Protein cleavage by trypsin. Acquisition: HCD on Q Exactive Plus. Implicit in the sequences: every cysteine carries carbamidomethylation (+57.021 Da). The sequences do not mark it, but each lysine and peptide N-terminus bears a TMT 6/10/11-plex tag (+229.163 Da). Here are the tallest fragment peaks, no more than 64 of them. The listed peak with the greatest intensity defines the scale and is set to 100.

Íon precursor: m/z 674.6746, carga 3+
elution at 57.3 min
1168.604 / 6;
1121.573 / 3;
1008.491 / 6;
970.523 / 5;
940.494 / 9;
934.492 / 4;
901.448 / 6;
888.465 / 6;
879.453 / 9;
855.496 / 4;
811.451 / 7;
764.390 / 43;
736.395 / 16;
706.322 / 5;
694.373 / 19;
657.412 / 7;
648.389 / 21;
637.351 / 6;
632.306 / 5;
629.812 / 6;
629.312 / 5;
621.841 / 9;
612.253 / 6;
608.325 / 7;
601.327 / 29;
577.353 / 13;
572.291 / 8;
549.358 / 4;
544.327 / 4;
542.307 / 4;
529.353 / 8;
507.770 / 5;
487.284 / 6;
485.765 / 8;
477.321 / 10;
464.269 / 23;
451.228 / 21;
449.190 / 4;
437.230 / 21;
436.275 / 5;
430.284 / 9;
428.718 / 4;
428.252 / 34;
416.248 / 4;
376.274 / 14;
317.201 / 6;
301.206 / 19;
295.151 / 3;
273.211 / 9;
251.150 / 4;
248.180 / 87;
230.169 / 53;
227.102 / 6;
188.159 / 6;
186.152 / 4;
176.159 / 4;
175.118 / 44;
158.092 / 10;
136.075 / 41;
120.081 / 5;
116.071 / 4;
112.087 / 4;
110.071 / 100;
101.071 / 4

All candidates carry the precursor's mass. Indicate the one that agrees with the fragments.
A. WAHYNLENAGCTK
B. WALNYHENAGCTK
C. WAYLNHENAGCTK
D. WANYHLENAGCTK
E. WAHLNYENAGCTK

Answer: D

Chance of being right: 99%
Interpreted peaks: imm(H) 110.07 | whole tag 230.17 | b4 764.39 | imm(Y) 136.08 | b3 601.33 | b5²⁺ 451.23 | y4 694.37 | a4 736.40 | y1 376.27 | y2 477.32 | y6 879.45 | b7²⁺ 572.29 | b2 487.28 | b8²⁺ 13C 629.81 | y7 1008.49 | y3 637.35 | b5 901.45 | b6²⁺ 507.77 | b8²⁺ 629.31 | b1 416.25 | y8 1121.57